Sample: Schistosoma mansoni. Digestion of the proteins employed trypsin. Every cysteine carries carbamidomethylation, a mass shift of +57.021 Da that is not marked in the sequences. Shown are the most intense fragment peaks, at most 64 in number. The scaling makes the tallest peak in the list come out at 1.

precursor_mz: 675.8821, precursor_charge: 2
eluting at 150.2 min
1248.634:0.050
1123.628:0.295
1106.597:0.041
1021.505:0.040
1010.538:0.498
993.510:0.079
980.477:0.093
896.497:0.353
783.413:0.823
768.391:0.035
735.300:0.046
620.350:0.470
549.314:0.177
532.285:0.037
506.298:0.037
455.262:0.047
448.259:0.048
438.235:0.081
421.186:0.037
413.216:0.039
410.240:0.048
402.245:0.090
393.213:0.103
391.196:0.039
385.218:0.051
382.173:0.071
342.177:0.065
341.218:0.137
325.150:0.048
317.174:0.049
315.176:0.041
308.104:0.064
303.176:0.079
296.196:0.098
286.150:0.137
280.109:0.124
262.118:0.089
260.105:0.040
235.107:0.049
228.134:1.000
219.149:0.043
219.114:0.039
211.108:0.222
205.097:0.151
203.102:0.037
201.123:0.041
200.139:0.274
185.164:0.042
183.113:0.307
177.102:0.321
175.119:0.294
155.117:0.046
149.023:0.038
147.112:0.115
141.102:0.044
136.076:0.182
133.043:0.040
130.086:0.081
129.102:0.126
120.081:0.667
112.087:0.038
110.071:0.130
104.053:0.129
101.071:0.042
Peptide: LNLNLYAFVQR [near certain]
Precursor error: +3.0 ppm | Intensity explained: 69% | Backbone bonds with an ion: 9 of 10 | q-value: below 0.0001 | From protein: Isocitrate dehydrogenase [NAD] subunit, mitochondrial (G4V5Y0) | Residues: 147-157 | Observed mass: 1349.750 Da
Matched peaks:
imm(Q): 101.071
imm(R-17): 112.087
imm(F): 120.081
imm(Y): 136.076
y1: 175.119
a2: 200.139
b2-17: 211.108
AF internal: 219.114
b2: 228.134
YA internal: 235.107
y2-17: 286.150
y2: 303.176
b3: 341.218
NLN internal: 342.177
YAF internal: 382.173
y3-17: 385.218
NLY internal: 391.196
y3: 402.245
b4-17: 438.235
b4: 455.262
y4-17: 532.285
y4: 549.314
y5: 620.350
y6: 783.413
y7: 896.497
y8-17: 993.510
y8: 1010.538
y9-17: 1106.597
y9: 1123.628